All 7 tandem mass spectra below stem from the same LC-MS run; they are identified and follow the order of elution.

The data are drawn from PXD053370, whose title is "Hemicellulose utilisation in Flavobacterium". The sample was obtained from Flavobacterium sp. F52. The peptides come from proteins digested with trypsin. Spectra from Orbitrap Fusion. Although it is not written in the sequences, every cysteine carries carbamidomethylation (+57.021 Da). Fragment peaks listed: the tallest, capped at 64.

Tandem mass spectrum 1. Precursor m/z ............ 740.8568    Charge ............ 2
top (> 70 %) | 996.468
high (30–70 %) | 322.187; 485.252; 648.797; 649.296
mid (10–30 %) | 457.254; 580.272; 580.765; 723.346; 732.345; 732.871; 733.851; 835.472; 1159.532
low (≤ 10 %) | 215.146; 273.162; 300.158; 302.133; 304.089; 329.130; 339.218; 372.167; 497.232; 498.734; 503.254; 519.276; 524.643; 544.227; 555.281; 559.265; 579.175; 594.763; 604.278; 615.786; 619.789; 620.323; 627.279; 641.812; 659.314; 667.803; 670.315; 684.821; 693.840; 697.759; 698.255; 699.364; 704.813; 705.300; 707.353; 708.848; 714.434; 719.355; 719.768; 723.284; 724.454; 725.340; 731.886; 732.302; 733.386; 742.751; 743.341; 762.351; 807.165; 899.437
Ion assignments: 519.276 = y4, 762.351 = y6 +NE, 996.468 = y8 +PH, 498.734 = y8++, 1159.532 = y9 +Y, 580.272 = y9++, 648.797 = y10++ +H, 322.187 = b3 +LAH, 485.252 = b4 +Y, 719.355 = b6 +PH, 604.278 = b10++, 457.254 = a4, 732.345 = prec-NH3++, 372.167 = AHY internal, 723.284 = PHNENM internal, 649.296 = y10++ 13C
Putative peptide: LAHYPHNENMVR
ID confidence: near certain
Mods: none
Monoisotopic mass: 1479.7041 Da
Precursor mass error: -3.4 ppm
Protein match: Beta-glucuronidase (uidA_2, A0AAC9D3Y6)
Protein positions: 357-368
Measured neutral mass: 1479.699 Da

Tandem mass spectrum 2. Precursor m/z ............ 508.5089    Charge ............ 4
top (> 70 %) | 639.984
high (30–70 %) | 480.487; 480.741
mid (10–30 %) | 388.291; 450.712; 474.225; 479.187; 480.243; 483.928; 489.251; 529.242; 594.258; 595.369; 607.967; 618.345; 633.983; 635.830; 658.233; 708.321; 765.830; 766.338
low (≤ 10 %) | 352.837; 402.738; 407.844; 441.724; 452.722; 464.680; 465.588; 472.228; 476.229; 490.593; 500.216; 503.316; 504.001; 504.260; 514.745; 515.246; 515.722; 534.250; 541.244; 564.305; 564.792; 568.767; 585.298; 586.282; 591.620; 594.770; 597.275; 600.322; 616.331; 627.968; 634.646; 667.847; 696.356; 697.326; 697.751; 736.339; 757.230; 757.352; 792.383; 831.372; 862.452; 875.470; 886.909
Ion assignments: 388.291 = y3 +LKK, 503.316 = y4 +D, 618.345 = y5 +D, 564.305 = y9++, 639.984 = y16+++, 480.243 = y16++++, 452.722 = b8++, 586.282 = b15+++, 504.001 = prec-H2O++++, 504.260 = prec-NH3++++
Putative peptide: LPMRPDHGHQMLDDLKK
ID confidence: very likely
Mods: none
Monoisotopic mass: 2030.0190 Da
Precursor mass error: -6.1 ppm
Measured neutral mass: 2030.006 Da

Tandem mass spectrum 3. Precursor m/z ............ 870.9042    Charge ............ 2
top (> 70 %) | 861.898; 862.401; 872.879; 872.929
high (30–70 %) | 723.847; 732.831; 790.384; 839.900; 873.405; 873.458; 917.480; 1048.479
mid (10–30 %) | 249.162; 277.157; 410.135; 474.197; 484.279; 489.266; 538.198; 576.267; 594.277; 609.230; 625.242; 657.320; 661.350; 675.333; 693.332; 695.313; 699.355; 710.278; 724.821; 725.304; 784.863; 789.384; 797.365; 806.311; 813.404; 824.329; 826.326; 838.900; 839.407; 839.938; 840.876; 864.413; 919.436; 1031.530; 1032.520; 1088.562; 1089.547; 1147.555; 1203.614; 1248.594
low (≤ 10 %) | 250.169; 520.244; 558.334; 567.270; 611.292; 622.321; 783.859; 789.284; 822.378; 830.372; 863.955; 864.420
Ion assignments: 489.266 = y4, 661.350 = y6 +TA, 790.384 = y7 +E, 919.436 = y8 +E, 1048.479 = y9 +E, 1147.555 = y10 +V, 1248.594 = y11 +T, 732.831 = y13++ +TD, 789.384 = y14++ +L, 277.157 = b2 +YL, 594.277 = b5 +TDT, 693.332 = b6 +V, 822.378 = b7 +E, 723.847 = y13-H2O++, 576.267 = b5-H2O, 675.333 = b6-H2O, 249.162 = a2, 861.898 = prec-H2O++, 862.401 = prec-NH3++
Putative peptide: YLTDTVEEETANDIK
ID confidence: very likely
Mods: none
Monoisotopic mass: 1739.8101 Da
Precursor mass error: -9.4 ppm
Measured neutral mass: 1739.794 Da

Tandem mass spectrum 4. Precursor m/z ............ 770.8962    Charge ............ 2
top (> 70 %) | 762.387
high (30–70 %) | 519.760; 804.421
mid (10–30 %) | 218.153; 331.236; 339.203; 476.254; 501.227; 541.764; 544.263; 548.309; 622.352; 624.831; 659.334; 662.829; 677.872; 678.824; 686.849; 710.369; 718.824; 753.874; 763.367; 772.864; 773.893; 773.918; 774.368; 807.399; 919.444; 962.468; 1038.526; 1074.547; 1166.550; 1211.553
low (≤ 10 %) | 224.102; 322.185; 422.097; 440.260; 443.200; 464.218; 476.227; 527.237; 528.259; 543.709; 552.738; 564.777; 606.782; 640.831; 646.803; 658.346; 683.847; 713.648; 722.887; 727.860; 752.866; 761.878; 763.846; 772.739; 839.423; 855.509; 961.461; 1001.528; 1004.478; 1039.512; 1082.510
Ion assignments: 218.153 = y2 +AK, 331.236 = y3 +I, 622.352 = y5 +YQ, 544.263 = b4, 804.421 = b6 +LF, 919.444 = b7 +D, 1082.510 = b8 +Y, 541.764 = b8++, 683.847 = y11-H2O++, 527.237 = b4-NH3, 762.387 = prec-NH3++, 476.254 = YQIA internal
Putative peptide: RMQQLFDYQIAK
ID confidence: near certain
Mods: none
Monoisotopic mass: 1539.7868 Da
Precursor mass error: -5.8 ppm
Measured neutral mass: 1539.778 Da

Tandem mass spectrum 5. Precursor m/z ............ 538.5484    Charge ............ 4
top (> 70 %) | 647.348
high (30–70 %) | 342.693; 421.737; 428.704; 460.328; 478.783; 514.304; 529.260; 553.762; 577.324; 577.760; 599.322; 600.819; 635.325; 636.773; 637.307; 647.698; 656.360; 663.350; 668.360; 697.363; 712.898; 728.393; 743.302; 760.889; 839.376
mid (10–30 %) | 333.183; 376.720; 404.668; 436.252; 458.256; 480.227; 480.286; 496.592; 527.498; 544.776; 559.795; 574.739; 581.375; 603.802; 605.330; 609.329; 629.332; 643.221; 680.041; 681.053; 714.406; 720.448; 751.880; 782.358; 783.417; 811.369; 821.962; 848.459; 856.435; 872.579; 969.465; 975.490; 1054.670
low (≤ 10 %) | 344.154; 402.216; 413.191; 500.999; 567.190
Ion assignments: 605.330 = y5, 856.435 = y7 +HN, 599.322 = y10++ +VIE, 848.459 = y15++, 680.041 = y18+++ +VDK, 728.393 = b7, 647.348 = y11-NH3++, 609.329 = b6-H2O
Putative peptide: LVDKGNTILVIEHNMDVIK
ID confidence: very likely
Mods: none
Monoisotopic mass: 2150.1769 Da
Precursor mass error: -5.8 ppm
Measured neutral mass: 2150.164 Da

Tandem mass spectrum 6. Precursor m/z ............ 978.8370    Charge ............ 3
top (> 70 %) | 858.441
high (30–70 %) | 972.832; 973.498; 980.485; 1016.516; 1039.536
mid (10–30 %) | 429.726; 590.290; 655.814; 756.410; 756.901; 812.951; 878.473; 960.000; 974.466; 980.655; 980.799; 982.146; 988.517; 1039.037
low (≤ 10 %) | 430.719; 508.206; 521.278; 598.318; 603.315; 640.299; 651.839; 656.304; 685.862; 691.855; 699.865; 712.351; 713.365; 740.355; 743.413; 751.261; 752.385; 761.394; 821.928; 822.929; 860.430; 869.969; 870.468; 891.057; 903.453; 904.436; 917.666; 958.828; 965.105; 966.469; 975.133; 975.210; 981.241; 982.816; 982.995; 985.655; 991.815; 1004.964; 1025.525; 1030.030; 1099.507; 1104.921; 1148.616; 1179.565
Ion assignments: 603.315 = y6, 761.394 = y8 +GT, 858.441 = y9 +P, 429.726 = y9++, 1016.516 = y11 +GT, 1179.565 = y12 +Y, 590.290 = y12++, 655.814 = y13++ +M, 712.351 = y14++ +L, 1148.616 = y22++, 752.385 = b7, 699.865 = b13++, 756.410 = b14++ +L, 812.951 = b15++ +L, 878.473 = b16++ +M, 960.000 = b17++ +Y, 988.517 = b18++ +G, 1039.037 = b19++ +T, 1039.536 = y20-H2O++, 869.969 = b16-NH3++, 1030.030 = b19-H2O++, 972.832 = prec-H2O+++, 521.278 = LLMY internal, 870.468 = b16-NH3++ 13C
Putative peptide: ISSTSYISNGKFLLLMYGTPGTNSGAVR
ID confidence: very likely
Mods: none
Monoisotopic mass: 2933.4957 Da
Precursor mass error: -2.2 ppm
Measured neutral mass: 2933.489 Da

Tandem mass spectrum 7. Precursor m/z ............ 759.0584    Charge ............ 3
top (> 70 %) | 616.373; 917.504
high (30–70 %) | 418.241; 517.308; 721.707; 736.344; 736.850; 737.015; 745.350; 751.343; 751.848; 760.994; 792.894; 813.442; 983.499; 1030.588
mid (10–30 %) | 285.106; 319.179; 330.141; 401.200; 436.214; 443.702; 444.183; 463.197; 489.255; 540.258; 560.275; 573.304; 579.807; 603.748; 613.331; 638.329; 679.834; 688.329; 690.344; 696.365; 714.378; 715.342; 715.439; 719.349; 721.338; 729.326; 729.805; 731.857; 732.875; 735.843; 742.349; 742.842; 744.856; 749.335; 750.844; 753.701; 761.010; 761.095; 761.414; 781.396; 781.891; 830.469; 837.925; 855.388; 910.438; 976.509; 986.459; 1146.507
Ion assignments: 418.241 = y4, 517.308 = y5 +V, 616.373 = y6 +V, 715.439 = y7 +V, 830.469 = y8 +D, 917.504 = y9 +S, 1030.588 = y10 +L, 573.304 = b5, 688.329 = b6 +D, 1146.507 = b11, 813.442 = y8-NH3, 330.141 = SGGQ internal, 401.200 = SDVV internal
Putative peptide: MNITLDESGGQVLSDVVVVGSR
ID confidence: very likely
Mods: none
Monoisotopic mass: 2274.1526 Da
Precursor mass error: +0.4 ppm
Measured neutral mass: 2274.153 Da